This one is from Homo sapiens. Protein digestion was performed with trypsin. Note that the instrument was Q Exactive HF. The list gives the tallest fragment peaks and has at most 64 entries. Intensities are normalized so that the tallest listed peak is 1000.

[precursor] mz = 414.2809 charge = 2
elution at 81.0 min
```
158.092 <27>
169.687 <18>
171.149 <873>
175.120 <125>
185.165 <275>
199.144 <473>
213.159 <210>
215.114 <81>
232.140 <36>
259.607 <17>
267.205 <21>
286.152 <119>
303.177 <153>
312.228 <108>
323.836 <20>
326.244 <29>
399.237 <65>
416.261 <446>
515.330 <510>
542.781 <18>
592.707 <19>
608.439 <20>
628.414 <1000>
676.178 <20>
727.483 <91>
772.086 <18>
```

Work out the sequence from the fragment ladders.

With m/z 414.2809 and charge 2+, the precursor has a neutral mass of 826.547 Da.

Reading from the C-terminal end, the y series starts at water plus a proton (19.018):
y1 175.120: +156.102 = R
y2 303.177: +128.057 = Q
y3 416.261: +113.084 = L/I
y4 515.330: +99.069 = V
y5 628.414: +113.084 = L/I
What remains between the final y ion and the whole peptide (MH+)? 199.14 = a gap (could be A + K, in either order)

These singly charged ions give only part of the sequence: {199.14}LVLQR. Leu and Ile weigh the same, so both are written L.

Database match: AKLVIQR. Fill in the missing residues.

199.14 = AK (calculated 199.132)
Total: 826.539 Da calculated, 826.547 Da from the precursor.

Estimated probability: 0.90
Other contenders: VVLVLAGR picked at isotope +1 (0.05)
Ion assignments (first sequence):
y1-NH3	158.09
y1	175.12
int. LV-CO	185.17
int. LV	213.16
y2-NH3	286.15
y2	303.18
int. LVI	326.24
y3-NH3	399.24
y3	416.26
y4	515.33
y5	628.41